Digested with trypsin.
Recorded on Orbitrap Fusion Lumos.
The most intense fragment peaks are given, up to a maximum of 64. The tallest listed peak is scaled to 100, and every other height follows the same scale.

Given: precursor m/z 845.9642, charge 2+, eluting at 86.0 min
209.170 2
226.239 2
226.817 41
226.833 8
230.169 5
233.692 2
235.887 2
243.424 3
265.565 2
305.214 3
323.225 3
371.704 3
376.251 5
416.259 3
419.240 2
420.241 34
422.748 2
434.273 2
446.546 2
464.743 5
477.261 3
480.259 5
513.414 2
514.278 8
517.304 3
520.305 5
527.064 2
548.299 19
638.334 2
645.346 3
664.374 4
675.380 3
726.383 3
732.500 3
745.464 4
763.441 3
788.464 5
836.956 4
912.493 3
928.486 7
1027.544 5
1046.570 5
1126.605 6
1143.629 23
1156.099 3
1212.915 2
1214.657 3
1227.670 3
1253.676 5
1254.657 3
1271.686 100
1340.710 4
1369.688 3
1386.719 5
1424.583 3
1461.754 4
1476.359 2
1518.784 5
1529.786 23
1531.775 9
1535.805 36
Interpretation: (+304.21)-N(+0.98)GAPPWVFTLAGR - 0.99
PTMs: a TMTpro tag on the N-terminus and deamidation on N1 | Formula: C73[13C]7H120N18[15N]2O20 | Precursor error: -1.5 ppm | Cleavages seen: 8 of 12 | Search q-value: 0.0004 | Taxon: Bdellovibrio bacteriovorus | Observed mass: 1689.914 Da
Fragment matches: 305.214 cleaved tag; 416.259 y4+; 420.241 b1+; 477.261 b2+; 480.259 int. PPWV; 517.304 y5+; 520.305 a3+; 548.299 b3+; 645.346 b4+; 664.374 y6+; 763.441 y7+; 836.956 prec-H2O++; 928.486 b6+; 1027.544 b7+; 1046.570 y9+; 1126.605 y10-NH3+; 1143.629 y10+; 1214.657 y11+; 1253.676 y12-H2O+; 1254.657 y12-NH3+; 1271.686 y12+